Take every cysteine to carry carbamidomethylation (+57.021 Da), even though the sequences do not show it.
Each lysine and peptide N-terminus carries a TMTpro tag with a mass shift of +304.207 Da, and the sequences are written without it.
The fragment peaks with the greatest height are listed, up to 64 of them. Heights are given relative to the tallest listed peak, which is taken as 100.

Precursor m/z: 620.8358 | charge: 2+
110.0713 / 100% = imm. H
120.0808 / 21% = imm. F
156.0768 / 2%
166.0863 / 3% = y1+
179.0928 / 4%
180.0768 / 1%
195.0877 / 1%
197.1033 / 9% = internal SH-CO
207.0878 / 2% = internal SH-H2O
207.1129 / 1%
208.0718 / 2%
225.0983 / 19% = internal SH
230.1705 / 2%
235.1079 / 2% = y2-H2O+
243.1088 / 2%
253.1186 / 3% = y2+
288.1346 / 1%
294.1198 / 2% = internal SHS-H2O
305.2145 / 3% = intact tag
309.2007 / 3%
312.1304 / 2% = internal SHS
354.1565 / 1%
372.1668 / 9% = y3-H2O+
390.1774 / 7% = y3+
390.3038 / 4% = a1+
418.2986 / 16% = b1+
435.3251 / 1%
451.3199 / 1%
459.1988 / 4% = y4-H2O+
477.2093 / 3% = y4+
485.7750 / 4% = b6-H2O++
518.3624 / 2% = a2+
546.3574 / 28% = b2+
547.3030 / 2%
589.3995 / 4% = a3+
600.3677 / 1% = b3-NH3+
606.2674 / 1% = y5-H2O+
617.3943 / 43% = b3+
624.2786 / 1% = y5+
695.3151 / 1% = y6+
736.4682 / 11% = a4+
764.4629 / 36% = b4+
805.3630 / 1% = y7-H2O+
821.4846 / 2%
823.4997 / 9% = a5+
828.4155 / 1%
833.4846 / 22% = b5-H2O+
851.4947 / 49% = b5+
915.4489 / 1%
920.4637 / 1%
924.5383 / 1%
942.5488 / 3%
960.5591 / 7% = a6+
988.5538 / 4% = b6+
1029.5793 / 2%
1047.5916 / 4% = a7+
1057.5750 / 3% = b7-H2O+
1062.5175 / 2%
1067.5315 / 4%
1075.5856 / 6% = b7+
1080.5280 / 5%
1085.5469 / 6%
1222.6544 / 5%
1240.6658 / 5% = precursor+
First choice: LQAFSHSF
Match confidence: 99%
Lower-ranked matches: none in contention
Mods: only the fixed ones
Chemical formula: C52[13C]7H86N12[15N]2O15
Monoisotopic mass: 1239.6573 Da
Precursor mass error: -0.2 ppm
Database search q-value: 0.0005
Source protein: Tumor protein D52 (Tpd52, A0ABK0LBP7)
Protein's organism: Rattus norvegicus
Neutral mass: 1239.657 Da
Specificity: one end was not made by the enzyme
Order not shown by the fragments: none

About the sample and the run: Taxonomy: Rattus norvegicus. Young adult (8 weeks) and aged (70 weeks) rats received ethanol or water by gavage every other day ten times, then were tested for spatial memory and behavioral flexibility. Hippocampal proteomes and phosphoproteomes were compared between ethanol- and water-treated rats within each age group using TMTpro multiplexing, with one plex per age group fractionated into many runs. Proteins were subjected to digestion with trypsin. The data come from Q Exactive HF.